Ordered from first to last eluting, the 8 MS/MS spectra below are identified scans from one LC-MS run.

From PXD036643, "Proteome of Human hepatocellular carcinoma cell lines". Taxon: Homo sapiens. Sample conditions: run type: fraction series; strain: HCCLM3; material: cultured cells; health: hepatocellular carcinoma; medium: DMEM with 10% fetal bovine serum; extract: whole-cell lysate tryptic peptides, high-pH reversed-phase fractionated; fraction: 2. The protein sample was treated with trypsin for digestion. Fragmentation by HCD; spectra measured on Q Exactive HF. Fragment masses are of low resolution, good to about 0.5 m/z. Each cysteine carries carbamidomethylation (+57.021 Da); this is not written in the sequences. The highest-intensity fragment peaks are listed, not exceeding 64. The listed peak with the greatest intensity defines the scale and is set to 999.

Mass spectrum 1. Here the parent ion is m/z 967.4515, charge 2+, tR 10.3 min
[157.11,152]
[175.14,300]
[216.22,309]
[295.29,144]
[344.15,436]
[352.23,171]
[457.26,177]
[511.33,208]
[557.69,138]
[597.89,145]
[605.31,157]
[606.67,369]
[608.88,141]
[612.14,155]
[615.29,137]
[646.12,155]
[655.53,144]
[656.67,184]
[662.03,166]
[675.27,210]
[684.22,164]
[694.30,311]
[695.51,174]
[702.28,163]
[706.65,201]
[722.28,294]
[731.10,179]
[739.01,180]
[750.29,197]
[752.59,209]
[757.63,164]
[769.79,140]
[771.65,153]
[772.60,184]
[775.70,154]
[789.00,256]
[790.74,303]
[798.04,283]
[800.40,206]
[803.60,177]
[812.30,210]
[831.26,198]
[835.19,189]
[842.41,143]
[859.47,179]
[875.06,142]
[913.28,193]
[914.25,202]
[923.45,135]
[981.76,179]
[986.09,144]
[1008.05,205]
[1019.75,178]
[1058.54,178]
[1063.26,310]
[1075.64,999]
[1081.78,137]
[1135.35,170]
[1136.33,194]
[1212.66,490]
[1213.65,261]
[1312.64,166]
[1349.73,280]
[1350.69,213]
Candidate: SQQLQHHGSQYEAQHR
Probability: 99%
Modifications: none
Monoisotopic mass: 1932.8939 Da
Precursor mass error: -2.8 ppm
Intensity explained: 35%
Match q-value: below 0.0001
Protein: Suppressor of tumorigenicity 7 protein (ST7, Q9NRC1)
Marked peaks:
1075.64  y9+
1212.66  y10+
344.15  b3+
606.67  y10++
216.22  b2+
175.14  y1+
1349.73  y11+
1213.65  y10+ isotope
1350.69  y11+ isotope
511.33  y4+
859.47  b7+
1058.54  y9-NH3+
803.60  y6+
457.26  b4+
157.11  y1-H2O+
842.41  b7-NH3+

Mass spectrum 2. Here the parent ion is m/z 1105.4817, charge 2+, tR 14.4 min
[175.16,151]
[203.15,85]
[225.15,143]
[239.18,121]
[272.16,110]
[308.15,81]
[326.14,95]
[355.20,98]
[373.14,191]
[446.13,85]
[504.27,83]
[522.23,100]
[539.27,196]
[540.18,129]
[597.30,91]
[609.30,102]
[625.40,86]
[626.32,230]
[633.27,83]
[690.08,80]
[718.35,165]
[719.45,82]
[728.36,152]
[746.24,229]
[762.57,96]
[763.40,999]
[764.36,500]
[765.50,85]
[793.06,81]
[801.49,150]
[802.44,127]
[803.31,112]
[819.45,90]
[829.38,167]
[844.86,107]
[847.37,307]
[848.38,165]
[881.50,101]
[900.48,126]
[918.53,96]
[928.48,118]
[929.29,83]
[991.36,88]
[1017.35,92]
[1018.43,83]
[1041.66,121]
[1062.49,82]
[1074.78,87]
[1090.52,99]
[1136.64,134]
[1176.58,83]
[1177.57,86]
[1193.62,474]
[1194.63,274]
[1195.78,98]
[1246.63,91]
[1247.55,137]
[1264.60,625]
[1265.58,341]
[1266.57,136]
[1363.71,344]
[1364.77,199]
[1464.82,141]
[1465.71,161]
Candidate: DSSTMSHTVAGGGSGDHSHQVR
Probability: 99%
Modifications: none
Monoisotopic mass: 2208.9567 Da
Precursor mass error: -3.5 ppm
Intensity explained: 75%
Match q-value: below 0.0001
Protein: Protein kinase C iota type (PRKCI, P41743)
Marked peaks:
763.40  y6+
1264.60  y13+
764.36  y6+ isotope
1193.62  y12+
1363.71  y14+
1265.58  y13+ isotope
847.37  b8+
1194.63  y12+ isotope
626.32  y5+
746.24  b7+
1364.77  y14+ isotope
539.27  y4+
373.14  b4-H2O+
829.38  b8-H2O+
718.35  a7+
848.38  b8+ isotope
1465.71  y15+ isotope
728.36  b7-H2O+
175.16  y1+
801.49  y16++
1464.82  y15+
1247.55  y13-NH3+ or a14+
1136.64  y11+
928.48  b9-H2O+
272.16  b3-H2O+
844.86  y17++
609.30  b6+
522.23  b5+
918.53  a9+ or y8-NH3+
1017.35  b10+
597.30  y12++
1246.63  y13-H2O+
819.45  a8+
203.15  b2+
929.29  b9-H2O+ isotope
504.27  b5-H2O+
1176.58  y12-NH3+
1062.49  y10-NH3+

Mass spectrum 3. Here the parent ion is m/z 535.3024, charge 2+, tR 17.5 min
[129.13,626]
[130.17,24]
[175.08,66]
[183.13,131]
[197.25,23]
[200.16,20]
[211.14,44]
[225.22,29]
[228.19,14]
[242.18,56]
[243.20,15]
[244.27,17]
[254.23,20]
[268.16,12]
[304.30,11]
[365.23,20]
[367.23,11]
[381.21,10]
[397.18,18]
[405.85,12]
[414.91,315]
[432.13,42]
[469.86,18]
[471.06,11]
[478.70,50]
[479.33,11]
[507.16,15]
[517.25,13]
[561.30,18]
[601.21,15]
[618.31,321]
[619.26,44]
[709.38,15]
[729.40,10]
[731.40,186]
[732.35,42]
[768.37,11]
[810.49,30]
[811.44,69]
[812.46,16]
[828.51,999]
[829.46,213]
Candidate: LKPLGEQER
Probability: 90%
Modifications: none
Monoisotopic mass: 1068.5928 Da
Precursor mass error: -2.3 ppm
Intensity explained: 68%
Marked peaks:
828.51  y7+
618.31  y5+
414.91  y7++
829.46  y7+ isotope
731.40  y6+
811.44  y7-NH3+
175.08  y1+
242.18  b2+
478.70  y8++
619.26  y5+ isotope
432.13  y3+
732.35  y6+ isotope
810.49  y7-H2O+
225.22  b2-NH3+
812.46  y7-NH3+ isotope

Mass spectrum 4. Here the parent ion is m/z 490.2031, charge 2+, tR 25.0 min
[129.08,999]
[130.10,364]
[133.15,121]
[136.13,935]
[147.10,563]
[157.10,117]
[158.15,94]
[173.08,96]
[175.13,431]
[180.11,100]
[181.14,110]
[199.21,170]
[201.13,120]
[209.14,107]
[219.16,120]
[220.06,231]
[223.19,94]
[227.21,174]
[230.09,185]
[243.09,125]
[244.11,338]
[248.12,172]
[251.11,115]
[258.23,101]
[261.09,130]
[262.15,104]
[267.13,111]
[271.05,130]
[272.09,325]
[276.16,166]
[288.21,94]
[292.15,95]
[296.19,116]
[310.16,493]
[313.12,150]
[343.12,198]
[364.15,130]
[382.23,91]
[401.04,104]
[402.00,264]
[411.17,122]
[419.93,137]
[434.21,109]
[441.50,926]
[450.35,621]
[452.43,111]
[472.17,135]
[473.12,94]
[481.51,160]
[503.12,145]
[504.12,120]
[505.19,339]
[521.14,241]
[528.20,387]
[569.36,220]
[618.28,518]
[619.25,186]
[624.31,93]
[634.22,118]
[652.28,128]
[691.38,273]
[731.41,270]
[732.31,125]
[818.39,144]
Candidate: QCYSMYK
Probability: 99%
Modifications: only the fixed ones
Monoisotopic mass: 978.3939 Da
Precursor mass error: -2.3 ppm
Intensity explained: 33%
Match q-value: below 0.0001
Protein: Vacuolar fusion protein CCZ1 homolog (CCZ1, P86791)
Marked peaks:
129.08  y1-H2O+
136.13  Y immonium
147.10  y1+
310.16  y2+
528.20  y4+
272.09  b2-NH3+
691.38  y5+
521.14  b4-H2O+
271.05  b2-H2O+
261.09  a2+
652.28  b5-H2O+
434.21  b3-H2O+
292.15  y2-H2O+

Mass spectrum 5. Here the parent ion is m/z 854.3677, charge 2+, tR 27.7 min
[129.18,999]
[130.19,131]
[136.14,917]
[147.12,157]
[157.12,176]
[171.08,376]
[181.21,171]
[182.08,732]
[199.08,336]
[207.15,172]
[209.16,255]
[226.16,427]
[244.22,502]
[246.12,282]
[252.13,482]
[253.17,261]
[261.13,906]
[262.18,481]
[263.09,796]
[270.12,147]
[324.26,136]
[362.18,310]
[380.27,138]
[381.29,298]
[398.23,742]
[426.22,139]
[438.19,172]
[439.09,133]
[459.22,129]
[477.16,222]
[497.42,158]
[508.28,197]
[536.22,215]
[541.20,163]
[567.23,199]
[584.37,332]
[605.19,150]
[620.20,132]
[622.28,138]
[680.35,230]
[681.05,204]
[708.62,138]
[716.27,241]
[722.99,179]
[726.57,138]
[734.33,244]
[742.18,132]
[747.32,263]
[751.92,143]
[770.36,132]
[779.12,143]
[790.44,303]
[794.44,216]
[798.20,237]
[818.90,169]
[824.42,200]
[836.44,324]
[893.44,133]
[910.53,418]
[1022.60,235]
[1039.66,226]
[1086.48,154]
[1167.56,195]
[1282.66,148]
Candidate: DM[Oxidation]YDKEYYSVHNK
Probability: 99%
Modifications: oxidation on M2
Monoisotopic mass: 1706.7246 Da
Precursor mass error: -2.2 ppm
Intensity explained: 42%
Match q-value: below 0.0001
Protein: Hepatocyte growth factor receptor (MET, P08581)
Marked peaks:
129.18  y1-H2O+
136.14  Y immonium
261.13  y2+
263.09  b2+
398.23  y3+
910.53  y7+
584.37  y5+
381.29  y3-NH3+
747.32  y6+
798.20  b6+
567.23  y5-NH3+
1167.56  y9+
541.20  b4+
497.42  y4+
147.12  y1+
1282.66  y10+
426.22  b3+
380.27  y3-H2O+
893.44  y7-NH3+
770.36  a6+

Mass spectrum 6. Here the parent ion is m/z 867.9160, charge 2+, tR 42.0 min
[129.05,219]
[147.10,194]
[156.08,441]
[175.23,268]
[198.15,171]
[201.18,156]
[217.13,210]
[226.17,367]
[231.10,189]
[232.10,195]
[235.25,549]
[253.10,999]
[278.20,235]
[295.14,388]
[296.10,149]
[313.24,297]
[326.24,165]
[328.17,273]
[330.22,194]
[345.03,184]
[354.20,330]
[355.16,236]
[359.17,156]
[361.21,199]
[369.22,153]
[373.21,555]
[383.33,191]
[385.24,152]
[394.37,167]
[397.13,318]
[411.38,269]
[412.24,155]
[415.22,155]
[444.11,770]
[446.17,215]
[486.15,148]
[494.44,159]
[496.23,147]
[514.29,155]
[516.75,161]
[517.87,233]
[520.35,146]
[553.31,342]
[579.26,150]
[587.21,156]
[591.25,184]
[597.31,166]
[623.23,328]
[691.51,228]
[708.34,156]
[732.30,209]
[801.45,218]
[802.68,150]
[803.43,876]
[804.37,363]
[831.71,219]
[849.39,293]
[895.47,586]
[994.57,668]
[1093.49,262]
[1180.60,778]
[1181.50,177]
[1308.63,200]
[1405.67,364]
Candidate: TDLPQSVVYQNEEGR
Probability: 99%
Modifications: none
Monoisotopic mass: 1733.8220 Da
Precursor mass error: -2.6 ppm
Intensity explained: 25%
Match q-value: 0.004
Protein: Centrosomal protein of 192 kDa (CEP192, Q8TEP8)
Marked peaks:
1180.60  y10+
994.57  y8+
895.47  y7+
1405.67  y12+
175.23  y1+
1093.49  y9+
217.13  b2+
732.30  y6+
1308.63  y11+
361.21  y3+
232.10  y2+
330.22  b3+
1181.50  y10+ isotope
587.21  y5-NH3+

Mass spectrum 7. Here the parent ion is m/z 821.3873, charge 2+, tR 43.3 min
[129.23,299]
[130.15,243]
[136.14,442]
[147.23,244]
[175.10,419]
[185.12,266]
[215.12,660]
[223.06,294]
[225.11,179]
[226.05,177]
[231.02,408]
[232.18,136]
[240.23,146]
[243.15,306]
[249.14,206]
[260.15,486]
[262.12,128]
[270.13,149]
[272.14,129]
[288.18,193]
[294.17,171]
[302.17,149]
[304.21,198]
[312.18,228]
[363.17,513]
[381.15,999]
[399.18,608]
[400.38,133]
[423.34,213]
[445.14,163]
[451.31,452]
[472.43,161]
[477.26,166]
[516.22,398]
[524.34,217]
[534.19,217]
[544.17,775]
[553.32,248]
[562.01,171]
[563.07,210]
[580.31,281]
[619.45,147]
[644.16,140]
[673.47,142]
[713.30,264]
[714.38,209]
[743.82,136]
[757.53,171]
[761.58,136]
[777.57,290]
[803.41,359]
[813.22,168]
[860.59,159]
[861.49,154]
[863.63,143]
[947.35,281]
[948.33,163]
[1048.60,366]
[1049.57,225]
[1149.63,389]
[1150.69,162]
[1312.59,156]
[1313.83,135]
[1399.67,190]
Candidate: EISYTTSFCHQLR
Probability: 99%
Modifications: only the fixed ones
Monoisotopic mass: 1640.7617 Da
Precursor mass error: -1.0 ppm
Intensity explained: 33%
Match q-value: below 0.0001
Protein: Broad substrate specificity ATP-binding cassette transporter ABCG2 (ABCG2, Q9UNQ0)
Marked peaks:
215.12  a2+
136.14  Y immonium
175.10  y1+
1149.63  y9+
1048.60  y8+
243.15  b2+
947.35  y7+
713.30  y5+
553.32  y4+
312.18  b3-H2O+
1049.57  y8+ isotope
288.18  y2+
1399.67  y11+
225.11  b2-H2O+
813.22  p-NH3++
948.33  y7+ isotope
1150.69  y9+ isotope
860.59  y6+
1312.59  y10+
270.13  y2-H2O+
302.17  a3+

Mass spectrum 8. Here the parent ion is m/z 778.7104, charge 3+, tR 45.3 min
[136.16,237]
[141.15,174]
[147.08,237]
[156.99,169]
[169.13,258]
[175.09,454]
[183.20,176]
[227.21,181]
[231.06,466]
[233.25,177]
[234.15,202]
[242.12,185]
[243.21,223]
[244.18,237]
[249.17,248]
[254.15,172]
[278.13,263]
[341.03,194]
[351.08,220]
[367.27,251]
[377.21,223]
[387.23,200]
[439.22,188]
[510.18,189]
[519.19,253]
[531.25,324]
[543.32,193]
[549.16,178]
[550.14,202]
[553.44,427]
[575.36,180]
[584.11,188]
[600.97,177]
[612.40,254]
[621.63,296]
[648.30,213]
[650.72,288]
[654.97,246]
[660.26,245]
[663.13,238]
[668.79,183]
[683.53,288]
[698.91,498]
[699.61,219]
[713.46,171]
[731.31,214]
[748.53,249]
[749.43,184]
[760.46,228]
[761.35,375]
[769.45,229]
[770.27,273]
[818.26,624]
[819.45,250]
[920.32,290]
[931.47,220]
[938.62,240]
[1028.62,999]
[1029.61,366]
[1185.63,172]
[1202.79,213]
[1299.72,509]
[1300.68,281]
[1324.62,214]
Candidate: APAGQEEPGTPPSSPLSAEQLDR
Probability: 99%
Modifications: none
Monoisotopic mass: 2333.1135 Da
Precursor mass error: -1.8 ppm
Intensity explained: 37%
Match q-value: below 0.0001
Protein: Uracil-DNA glycosylase (UNG, P13051)
Marked peaks:
1028.62  y9+
818.26  y7+
1299.72  y12+
698.91  y13++
175.09  y1+
1029.61  y9+ isotope
531.25  y4+
650.72  y12++
1300.68  y12+ isotope
169.13  b2+
819.45  y7+ isotope
660.26  y5+
938.62  b10+
931.47  y8+
731.31  y6+
1202.79  y11+
141.15  a2+
713.46  y6-H2O+